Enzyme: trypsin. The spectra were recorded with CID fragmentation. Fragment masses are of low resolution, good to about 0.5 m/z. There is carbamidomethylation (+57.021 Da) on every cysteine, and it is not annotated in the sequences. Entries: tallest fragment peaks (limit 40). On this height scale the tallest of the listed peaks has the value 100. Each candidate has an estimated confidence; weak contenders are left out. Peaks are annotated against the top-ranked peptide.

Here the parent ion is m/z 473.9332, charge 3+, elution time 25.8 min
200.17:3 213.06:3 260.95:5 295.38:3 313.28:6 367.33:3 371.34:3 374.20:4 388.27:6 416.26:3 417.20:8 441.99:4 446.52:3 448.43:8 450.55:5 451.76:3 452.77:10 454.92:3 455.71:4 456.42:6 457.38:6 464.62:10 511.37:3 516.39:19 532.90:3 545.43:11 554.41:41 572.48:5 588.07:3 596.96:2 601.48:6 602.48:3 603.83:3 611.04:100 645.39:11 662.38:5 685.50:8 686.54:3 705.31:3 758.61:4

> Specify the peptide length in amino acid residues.
Peptide length = 12 residues.

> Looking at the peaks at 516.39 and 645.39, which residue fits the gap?
The distance between the peaks is 129.00, which fits the residue mass of glutamate (E), 129.04.

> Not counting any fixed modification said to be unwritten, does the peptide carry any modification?
None to report.

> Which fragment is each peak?
516.39 [y4]; 645.39 [y5]; 448.43 [y7(2+)]; 554.41 [y9(2+)]; 611.04 [y10(2+)]; 200.17 [b2]; 313.28 [b3]; 662.38 [b6]; 388.27 [b7(2+)]; 452.77 [b8(2+)]; 545.43 [y9-H2O(2+)]

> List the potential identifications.
AKLPDHIEPMIR [99%]

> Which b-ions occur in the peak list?
b2, b3, b6, b7 and b8.

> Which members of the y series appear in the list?
y4, y5, y7, y9 and y10.

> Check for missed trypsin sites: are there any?
1, after K2.